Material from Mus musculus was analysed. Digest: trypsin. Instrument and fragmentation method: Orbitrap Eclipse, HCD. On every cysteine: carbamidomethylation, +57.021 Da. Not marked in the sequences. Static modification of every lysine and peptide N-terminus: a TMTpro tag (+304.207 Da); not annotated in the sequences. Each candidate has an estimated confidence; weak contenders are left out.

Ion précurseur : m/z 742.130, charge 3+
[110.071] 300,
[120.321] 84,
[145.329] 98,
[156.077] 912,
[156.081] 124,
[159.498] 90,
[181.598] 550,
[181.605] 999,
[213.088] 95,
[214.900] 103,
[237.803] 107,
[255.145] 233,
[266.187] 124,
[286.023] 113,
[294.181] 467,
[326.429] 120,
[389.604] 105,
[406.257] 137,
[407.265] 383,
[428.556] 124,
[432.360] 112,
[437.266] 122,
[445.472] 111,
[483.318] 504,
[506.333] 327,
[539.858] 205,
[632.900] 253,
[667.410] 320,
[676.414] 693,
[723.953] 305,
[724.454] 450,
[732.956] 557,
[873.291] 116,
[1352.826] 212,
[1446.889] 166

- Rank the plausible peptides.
  KLDLWSLPPVLVVH
Match confidence: 99%

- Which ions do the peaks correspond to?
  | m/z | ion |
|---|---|
| 156.077 | y_1 |
| 676.414 | b_6++ |
| 732.956 | b_7++ |
| 483.318 | b_3++ |
| 294.181 | internal PPV |
| 724.454 | b_7-H2O++ iso1 |
| 407.265 | internal LPPV |
| 506.333 | internal PPVLV |
| 667.410 | b_6-H2O++ |
| 723.953 | b_7-H2O++ |
| 110.071 | immonium H |
| 632.900 | b_5++ |
| 255.145 | y_2 |
| 539.858 | b_4++ |
| 1446.889 | b_7-H2O |

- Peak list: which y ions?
  y1 and y2.